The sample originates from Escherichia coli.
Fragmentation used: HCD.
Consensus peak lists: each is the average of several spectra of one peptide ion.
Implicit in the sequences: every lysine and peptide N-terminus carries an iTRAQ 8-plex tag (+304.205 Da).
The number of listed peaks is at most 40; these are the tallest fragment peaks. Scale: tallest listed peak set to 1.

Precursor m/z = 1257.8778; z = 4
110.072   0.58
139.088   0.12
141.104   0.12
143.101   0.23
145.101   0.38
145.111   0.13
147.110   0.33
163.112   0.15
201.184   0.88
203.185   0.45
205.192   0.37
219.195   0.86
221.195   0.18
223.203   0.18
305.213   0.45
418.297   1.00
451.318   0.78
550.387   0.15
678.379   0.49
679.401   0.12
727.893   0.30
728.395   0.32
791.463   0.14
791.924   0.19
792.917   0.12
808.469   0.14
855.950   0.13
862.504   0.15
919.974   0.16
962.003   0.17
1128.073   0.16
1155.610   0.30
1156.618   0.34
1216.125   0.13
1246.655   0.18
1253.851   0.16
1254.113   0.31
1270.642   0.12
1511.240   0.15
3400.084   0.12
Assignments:
ion	m/z
H immonium	110.072
tag ion	305.213
b1	418.297
y1	451.318
y2	550.387
b3	678.379
b10++	727.893
b10++ isotope	728.395
b4	791.463
b11++	791.924
y4	808.469
b12++	855.950
b5	862.504
b13++	919.974
y7	1155.610
y7 isotope	1156.618
y16++	1216.125
y8	1270.642
Best match: LMEIAQQQHAQQQTAGADASAN(+0.98)NAKDDDVVDAEFEEVK (leaning); or LMEIAQQQHAQQQTAGADASANN(+0.98)AKDDDVVDAEFEEVK (doubtful)
The doubt is over which residue is modified.
Protein match: Chaperone protein DnaK (dnaK, P0A6Y8)
Residues: 598-635
Protein's organism: Escherichia coli